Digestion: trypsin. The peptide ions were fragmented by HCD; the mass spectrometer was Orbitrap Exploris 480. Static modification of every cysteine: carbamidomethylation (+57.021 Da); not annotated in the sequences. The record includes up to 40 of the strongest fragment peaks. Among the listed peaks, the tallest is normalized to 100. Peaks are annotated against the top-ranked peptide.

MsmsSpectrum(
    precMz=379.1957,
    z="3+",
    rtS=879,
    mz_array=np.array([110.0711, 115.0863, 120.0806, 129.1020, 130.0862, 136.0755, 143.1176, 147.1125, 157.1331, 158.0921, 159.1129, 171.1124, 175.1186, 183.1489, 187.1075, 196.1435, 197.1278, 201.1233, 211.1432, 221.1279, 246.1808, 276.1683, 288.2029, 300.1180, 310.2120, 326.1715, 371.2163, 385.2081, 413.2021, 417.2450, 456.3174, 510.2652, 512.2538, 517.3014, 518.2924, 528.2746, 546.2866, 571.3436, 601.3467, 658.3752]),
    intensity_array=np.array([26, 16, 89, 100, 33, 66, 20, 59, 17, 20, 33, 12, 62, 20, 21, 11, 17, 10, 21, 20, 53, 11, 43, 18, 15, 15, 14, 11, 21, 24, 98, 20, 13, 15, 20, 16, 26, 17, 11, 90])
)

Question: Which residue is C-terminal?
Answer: Arginine, i.e. R.

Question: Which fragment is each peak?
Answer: 175.1186 y1; 288.2029 y2; 417.2450 y3; 546.2866 y4; 276.1683 b2; 158.0921 y1-NH3; 528.2746 y4-H2O; 120.0806 Imm-F

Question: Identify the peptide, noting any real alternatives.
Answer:
1. FKNEAEEIR (confidence 98%)